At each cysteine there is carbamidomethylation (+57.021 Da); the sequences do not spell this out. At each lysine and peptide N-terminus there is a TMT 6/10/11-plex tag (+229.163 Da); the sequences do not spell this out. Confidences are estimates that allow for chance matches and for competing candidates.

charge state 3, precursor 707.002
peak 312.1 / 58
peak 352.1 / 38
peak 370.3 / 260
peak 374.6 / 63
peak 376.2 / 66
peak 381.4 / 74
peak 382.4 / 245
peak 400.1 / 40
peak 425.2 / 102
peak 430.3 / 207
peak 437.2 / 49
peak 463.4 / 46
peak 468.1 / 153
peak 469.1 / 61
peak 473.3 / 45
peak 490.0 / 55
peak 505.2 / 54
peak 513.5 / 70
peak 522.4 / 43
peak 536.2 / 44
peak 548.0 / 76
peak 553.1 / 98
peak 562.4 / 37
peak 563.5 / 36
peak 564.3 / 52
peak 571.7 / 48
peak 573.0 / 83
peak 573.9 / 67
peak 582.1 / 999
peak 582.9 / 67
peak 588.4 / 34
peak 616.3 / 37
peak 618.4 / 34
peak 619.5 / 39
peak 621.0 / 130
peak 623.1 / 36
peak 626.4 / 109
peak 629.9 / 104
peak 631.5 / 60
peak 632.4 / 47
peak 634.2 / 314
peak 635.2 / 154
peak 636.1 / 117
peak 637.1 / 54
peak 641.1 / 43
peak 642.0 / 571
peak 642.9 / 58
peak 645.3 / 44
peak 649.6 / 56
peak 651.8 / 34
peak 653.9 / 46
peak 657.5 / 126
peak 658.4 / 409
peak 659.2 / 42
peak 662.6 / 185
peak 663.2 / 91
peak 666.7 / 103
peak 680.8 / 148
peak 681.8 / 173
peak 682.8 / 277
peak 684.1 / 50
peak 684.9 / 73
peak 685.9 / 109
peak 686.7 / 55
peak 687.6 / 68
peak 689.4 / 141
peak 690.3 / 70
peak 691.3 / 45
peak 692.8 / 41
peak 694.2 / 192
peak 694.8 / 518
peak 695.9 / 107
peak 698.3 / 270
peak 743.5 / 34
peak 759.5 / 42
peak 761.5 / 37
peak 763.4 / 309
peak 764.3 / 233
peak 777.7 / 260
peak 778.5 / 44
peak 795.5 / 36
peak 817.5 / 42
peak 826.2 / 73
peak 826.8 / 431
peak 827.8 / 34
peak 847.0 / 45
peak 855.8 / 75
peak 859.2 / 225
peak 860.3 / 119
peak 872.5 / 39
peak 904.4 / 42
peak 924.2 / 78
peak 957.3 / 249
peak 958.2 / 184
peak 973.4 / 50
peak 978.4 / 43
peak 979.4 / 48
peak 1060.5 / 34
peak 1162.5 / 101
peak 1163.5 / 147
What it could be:
- AS(ph)PS(ph)PQPSSQPLQIHR, near certain
Modified residues: phosphorylation on S2 and phosphorylation on S4
Elemental formula: C82[13C]4H142N25[15N]O32P2
Matched intensity: 43%
Cleavages seen: 8 of 15
Protein: Echinoderm microtubule-associated protein-like 4 (EML4, Q9HC35)
Position in protein: 143-158
Organism: Homo sapiens
Residues whose order the peaks leave open: A1-S2, P3-S4, P5-Q6, P7-S8, S9-Q10, P11-L12, H15-R16
Peak annotations: y10++ (582.1) | y12++ (694.8) | y14++ (826.8) | b4-H3PO4+ (634.2) | y6+ (763.4) | b2-H3PO4+ (370.3) | y13++ or y14-H3PO4++ (777.7) | b6+ (957.3) | y6++ or y10-H2O+++ (382.4) | b6-H3PO4+ (859.2) | b6+ isotope (958.2) | b4-H3PO4+ isotope (635.2) | b2+ (468.1) | b6-H3PO4+ isotope (860.3) | b10-H3PO4++ (629.9) | y3+ (425.2) | y10+ (1162.5) | y4+ (553.1) | y10-H2O++ (573.0) | b2+ isotope (469.1) | y2+ (312.1) | y8+ (978.4)

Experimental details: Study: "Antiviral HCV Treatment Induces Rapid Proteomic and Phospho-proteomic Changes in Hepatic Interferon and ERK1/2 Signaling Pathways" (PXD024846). The analysed material came from Homo sapiens. The study asks how the liver proteome and phosphoproteome change when chronic hepatitis C is treated with direct-acting antivirals. Paired liver biopsies from 8 patients, taken before and immediately after treatment, were TMT-labelled and analysed for global proteins and phosphopeptides. Sample conditions: material: liver biopsy; clinical group: chronic hepatitis C virus infection; treatment: before and after direct-acting antiviral therapy mixed in TMT plex. Acquisition was done on Orbitrap Fusion. The fragment scans are low resolution (about ±0.5 m/z).